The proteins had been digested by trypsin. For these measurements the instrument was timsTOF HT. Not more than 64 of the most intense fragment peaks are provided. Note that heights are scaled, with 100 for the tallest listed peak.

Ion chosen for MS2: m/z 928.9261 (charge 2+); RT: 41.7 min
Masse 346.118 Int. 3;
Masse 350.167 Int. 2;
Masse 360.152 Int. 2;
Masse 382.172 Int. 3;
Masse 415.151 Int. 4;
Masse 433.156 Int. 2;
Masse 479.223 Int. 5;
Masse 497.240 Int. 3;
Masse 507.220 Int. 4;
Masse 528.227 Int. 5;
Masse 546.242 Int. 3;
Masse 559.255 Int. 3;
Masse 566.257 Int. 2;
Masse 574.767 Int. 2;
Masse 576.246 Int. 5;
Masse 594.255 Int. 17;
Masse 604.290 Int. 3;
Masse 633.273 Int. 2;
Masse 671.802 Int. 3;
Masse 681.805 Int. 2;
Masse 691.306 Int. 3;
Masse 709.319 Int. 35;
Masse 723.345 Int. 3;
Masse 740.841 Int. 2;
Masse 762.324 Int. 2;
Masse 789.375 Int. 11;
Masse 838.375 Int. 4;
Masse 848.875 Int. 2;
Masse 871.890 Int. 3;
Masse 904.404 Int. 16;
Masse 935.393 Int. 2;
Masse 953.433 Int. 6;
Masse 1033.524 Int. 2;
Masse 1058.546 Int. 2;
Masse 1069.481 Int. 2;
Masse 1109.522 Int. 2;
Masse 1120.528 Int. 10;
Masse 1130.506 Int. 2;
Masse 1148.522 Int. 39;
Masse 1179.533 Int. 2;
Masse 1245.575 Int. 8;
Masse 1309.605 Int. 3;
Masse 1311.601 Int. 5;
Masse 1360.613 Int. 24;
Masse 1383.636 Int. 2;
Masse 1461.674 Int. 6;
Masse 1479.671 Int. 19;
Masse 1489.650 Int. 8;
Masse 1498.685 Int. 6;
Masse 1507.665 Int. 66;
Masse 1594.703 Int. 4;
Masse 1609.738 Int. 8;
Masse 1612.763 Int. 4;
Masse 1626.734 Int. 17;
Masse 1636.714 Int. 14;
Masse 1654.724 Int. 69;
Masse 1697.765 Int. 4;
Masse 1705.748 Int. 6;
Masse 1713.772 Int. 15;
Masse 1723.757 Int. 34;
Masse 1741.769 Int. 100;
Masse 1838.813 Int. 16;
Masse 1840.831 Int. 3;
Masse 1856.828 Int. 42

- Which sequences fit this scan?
  DETSLSRDPFPDFFSP
Match confidence: 0.99

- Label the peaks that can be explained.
  y3 (350.167); b4-H2O (415.151); b4 (433.156); y4 (497.240); internal FPDF (507.220); b5-H2O (528.227); b5 (546.242); b10-NH3^2+ (566.257); b10^2+ (574.767); y5-H2O (594.255); b6 (633.273); b12-H2O^2+ (671.802); y6-H2O (691.306); y6 (709.319); b7 (789.375); y7-H2O (838.375); b8 (904.404); y8 (953.433); a10 (1120.528); b10-H2O (1130.506); b10 (1148.522); b11 (1245.575); y11 (1311.601); b12 (1360.613); a13 (1479.671); b13-H2O (1489.650); b13 (1507.665); y14 (1612.763); a14 (1626.734); b14-H2O (1636.714); b14 (1654.724); a15 (1713.772); b15-H2O (1723.757); b15 (1741.769); parent (1856.828)

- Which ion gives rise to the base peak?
  Assignment for m/z 1741.769: b15, i.e. the first 15 residues (DETSLSRDPFPDFFS), charge 1+.

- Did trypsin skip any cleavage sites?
  1, C-terminal to R7.

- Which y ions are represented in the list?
  y3, y4, y6, y8, y11 and y14.

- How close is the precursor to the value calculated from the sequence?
  Taking 928.9205 as the calculated m/z, the error equals +6.0 ppm.